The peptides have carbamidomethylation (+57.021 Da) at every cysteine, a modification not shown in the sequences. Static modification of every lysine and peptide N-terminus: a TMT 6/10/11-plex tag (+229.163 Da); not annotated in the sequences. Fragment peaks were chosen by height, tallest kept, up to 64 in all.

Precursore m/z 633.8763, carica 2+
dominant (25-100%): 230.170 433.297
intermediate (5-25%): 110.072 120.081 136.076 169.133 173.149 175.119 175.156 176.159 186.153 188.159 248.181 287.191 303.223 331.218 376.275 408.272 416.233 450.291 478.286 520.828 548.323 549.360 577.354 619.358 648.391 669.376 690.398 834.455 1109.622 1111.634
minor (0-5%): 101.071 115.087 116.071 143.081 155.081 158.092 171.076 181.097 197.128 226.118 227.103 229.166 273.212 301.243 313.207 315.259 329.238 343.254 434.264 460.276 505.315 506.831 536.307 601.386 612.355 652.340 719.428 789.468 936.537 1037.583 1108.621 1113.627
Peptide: TFVAADGK (prob. 99%)
Chemical formula: C52[13C]8H97N11[15N]2O16
Precursor mass error: -0.4 ppm
Bonds covered: 7 of 7
Protein match: Glia-derived nexin (SERPINE2, P07093)
Protein positions: 206-213
Observed mass: 1265.738 Da
Order taken from the database: none
Ion assignments: 115.087 (internal AA-CO) | 120.081 (immonium F) | 143.081 (internal AA) | 230.170 (tag ion) | 303.223 (a1) | 331.218 (b1) | 376.275 (y1) | 433.297 (y2) | 450.291 (a2) | 460.276 (b2-H2O) | 478.286 (b2) | 548.323 (y3) | 549.360 (a3) | 577.354 (b3) | 619.358 (y4) | 648.391 (b4) | 690.398 (y5) | 719.428 (b5) | 789.468 (y6) | 834.455 (b6) | 936.537 (y7)

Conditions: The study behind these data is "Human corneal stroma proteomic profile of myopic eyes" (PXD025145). The specimen is from Homo sapiens. Cross-sectional case-control study comparing the corneal stroma proteome of eyes with low versus high myopia, using lenticules removed during small incision lenticule extraction surgery. Nine eyes per group were pooled into three mixtures per group, labelled with TMT and analysed together in one multiplex split into fractions; key proteins were validated by PRM. Digested with trypsin. MS instrument: Q Exactive | fragmentation: HCD.